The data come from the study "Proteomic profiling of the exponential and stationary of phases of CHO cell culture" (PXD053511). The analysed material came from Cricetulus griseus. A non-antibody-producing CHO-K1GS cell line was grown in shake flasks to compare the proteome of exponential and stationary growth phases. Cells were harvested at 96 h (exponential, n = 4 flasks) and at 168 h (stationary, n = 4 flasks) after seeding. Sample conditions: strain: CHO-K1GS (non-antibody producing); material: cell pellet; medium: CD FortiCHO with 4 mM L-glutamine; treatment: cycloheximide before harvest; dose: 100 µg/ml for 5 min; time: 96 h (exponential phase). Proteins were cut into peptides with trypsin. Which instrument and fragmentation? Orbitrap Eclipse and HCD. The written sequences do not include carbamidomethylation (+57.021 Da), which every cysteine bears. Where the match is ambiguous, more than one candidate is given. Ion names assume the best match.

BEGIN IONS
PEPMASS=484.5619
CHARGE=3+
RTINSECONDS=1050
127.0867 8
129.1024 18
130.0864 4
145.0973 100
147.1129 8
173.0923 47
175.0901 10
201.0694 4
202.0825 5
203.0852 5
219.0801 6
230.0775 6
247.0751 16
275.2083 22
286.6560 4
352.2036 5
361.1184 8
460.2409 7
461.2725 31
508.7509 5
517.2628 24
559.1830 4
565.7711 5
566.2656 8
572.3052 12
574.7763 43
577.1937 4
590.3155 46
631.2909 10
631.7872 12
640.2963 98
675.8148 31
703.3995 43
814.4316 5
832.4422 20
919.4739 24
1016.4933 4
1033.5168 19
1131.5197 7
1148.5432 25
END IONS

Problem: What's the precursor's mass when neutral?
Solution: 1450.664 Da [(m/z − 1.00728) × 3].

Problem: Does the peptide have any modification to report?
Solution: Modifications to report: none.

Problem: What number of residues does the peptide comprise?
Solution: Number of residues: 13.

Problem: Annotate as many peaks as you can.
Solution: 147.11 (y1 +K), 275.21 (y2 +K), 461.27 (y4 +GE), 590.32 (y5 +E), 703.40 (y6 +I), 352.20 (y6 2+), 832.44 (y7 +E), 919.47 (y8 +S), 460.24 (y8 2+), 1033.52 (y9 +N), 517.26 (y9 2+), 1148.54 (y10 +D), 574.78 (y10 2+), 640.30 (y11 2+ +M), 675.81 (y12 2+ +A), 173.09 (b2 +TA), 129.10 (y1-H2O), 130.09 (y1-NH3), 572.31 (y5-H2O), 286.66 (y5-H2O 2+), 814.43 (y7-H2O), 1016.49 (y9-NH3), 508.75 (y9-NH3 2+), 1131.52 (y10-NH3), 565.77 (y10-H2O 2+), 566.27 (y10-NH3 2+), 631.29 (y11-H2O 2+), 631.79 (y11-NH3 2+), 145.10 (a2), 175.09 (int AM-CO), 202.08 (int NS), 203.09 (int AM), 219.08 (int MD-CO), 230.08 (int DN), 247.08 (int MD), 361.12 (int MDN)

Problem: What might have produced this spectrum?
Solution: TAMDNSEIEGEKK [99%]

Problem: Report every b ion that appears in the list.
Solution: b2.

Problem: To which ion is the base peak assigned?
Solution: m/z 145.0973 = a2; the first 2 residues (TA), charge 1+, minus CO.